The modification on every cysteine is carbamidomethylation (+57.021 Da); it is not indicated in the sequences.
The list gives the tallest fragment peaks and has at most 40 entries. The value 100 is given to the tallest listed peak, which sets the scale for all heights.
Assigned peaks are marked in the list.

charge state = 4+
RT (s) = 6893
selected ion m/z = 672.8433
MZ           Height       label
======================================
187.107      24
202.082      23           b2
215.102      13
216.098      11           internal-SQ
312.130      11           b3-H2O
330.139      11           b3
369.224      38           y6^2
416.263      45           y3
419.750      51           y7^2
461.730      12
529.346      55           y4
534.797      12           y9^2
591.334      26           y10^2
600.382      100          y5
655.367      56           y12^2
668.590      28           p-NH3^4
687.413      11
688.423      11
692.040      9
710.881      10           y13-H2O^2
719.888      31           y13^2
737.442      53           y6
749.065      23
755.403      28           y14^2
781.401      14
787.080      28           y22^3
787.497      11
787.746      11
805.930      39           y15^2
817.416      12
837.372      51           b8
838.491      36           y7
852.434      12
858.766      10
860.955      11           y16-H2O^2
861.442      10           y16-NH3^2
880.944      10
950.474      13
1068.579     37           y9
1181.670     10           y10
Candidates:
1. NSQDGISLIQTAEGALTETHAILQR with a sodium ion in place of a proton (+21.982 Da); the site is not settled (prob. 90%)
Protein: Flagellin (hag, P02968)
Measured neutral mass: 2687.344 Da

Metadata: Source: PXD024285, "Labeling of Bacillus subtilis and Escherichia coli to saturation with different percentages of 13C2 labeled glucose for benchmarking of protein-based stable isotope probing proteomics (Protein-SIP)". The study's record names Escherichia coli and Bacillus subtilis subsp. subtilis 6051-HGW. Sample details: strain: ATCC 6051; material: cells; medium: Bacillus minimal medium with glucose; treatment: glucose-2-13C labeling; dose: 0% 13C2 glucose (natural abundance). The peptides result from digestion with trypsin. The spectra come from Q Exactive Plus, and fragmentation was by HCD.